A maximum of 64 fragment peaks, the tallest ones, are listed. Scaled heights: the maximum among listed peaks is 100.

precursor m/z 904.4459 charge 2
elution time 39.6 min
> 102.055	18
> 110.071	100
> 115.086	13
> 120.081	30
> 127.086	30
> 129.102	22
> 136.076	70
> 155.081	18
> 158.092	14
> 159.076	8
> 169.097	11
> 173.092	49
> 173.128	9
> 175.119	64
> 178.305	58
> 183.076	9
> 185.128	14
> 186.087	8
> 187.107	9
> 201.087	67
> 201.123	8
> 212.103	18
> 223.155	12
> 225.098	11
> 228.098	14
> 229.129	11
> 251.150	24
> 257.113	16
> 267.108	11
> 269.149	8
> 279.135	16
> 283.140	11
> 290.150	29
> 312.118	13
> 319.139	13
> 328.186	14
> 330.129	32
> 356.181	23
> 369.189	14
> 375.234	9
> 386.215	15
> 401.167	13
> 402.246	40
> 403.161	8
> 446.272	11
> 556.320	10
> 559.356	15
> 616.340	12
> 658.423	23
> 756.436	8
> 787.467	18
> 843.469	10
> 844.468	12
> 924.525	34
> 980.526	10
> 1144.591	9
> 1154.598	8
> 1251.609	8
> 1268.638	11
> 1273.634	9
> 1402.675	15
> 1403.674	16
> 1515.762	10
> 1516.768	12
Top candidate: [Formyl]-IDVANNNDHEVLATVR
How sure: 0.90
PTMs: formylation on the N-terminus
Elemental formula: C75H122N24O28
Explained intensity: 28%
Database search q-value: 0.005
Protein match: Hemocyanin subunit 2 (A0A0U1ZZD3)
Protein positions: 381-396
Taxon: Scylla paramamosain
Identified fragments: 175.12 [y1+ +R], 375.23 [y3+ +TV], 446.27 [y4+ +A], 559.36 [y5+ +L], 658.42 [y6+ +V], 787.47 [y7+ +E], 924.53 [y8+ +H], 257.11 [b2+ +[Formyl]-ID], 356.18 [b3+ +V], 158.09 [y1-NH3+], 328.19 [a3+], 102.06 [immonium E], 110.07 [immonium H]

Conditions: Origin (species): Scylla paramamosain. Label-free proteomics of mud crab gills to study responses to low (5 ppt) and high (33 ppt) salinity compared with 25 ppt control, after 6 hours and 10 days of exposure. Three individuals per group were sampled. Protein digestion was performed with trypsin. Fragment spectra were generated by HCD and measured on Orbitrap Fusion Lumos.